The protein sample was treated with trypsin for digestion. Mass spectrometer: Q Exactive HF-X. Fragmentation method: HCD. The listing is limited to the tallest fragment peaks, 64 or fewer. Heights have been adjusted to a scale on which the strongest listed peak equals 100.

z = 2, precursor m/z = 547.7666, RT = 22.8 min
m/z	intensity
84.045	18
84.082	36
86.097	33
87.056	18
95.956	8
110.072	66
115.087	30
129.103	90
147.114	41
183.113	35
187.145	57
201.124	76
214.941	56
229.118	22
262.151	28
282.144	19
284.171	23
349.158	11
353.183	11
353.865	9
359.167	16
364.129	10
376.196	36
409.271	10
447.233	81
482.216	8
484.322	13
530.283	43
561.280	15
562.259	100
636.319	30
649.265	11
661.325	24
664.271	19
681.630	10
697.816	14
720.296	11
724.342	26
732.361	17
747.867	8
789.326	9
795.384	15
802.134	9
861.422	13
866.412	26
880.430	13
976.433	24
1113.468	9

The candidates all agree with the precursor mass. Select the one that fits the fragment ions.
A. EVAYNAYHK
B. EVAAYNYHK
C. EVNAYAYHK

It is B, EVAAYNYHK.

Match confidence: 0.99
Ions assigned:
imm(E-H2O): 84.045
imm(K-NH3): 84.082
imm(N): 87.056
imm(H): 110.072
y1-H2O: 129.103
y1: 147.114
a2: 201.124
b2: 229.118
b3-H2O: 282.144
y2: 284.171
b4-H2O: 353.183
y3: 447.233
y4: 561.280
y5: 724.342
y6: 795.384
y7: 866.412